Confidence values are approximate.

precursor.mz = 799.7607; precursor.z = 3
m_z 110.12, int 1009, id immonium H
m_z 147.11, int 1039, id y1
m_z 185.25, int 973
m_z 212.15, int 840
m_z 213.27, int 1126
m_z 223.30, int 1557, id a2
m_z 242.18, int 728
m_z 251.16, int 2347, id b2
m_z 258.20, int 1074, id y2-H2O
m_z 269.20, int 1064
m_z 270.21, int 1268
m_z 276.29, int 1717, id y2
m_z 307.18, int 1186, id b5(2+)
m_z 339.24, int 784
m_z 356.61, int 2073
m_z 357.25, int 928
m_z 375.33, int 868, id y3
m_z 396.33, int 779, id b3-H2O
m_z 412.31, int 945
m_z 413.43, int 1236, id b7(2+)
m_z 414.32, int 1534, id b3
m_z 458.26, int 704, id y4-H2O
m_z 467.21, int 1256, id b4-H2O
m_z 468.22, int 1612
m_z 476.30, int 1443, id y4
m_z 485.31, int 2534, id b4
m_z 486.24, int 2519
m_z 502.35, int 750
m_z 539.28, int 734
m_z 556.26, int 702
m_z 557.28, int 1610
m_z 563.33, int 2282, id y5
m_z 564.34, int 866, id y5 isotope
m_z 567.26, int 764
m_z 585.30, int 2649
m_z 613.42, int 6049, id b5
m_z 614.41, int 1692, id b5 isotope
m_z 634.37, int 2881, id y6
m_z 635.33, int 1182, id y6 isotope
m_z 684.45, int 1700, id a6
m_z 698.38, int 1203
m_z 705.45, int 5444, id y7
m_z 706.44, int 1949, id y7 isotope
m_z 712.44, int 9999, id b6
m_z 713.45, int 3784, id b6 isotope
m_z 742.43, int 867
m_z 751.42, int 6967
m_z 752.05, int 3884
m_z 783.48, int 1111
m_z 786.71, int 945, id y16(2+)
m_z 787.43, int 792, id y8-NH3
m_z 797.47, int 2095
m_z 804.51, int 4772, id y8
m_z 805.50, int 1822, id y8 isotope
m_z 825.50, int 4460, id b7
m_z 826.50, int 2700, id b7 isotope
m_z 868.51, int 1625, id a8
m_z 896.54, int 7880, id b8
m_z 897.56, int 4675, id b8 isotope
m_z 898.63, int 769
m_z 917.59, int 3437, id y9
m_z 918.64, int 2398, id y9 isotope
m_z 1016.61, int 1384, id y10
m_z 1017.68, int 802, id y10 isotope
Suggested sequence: HIYAQVIAPNGSEVLVAASTVEK selected as M+1
Probability: 0.90
Formula: C107H174N28O34
Intensity explained: 71%
Bonds covered: 17 of 22

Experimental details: Sample details: organism: Salmonella enterica serovar Typhimurium; material: cells; medium: M9CA medium with glucose. Digestion was done with trypsin. Tandem mass spectra were obtained on Orbitrap Fusion Lumos. Fragment m/z values are accurate only to about 0.5.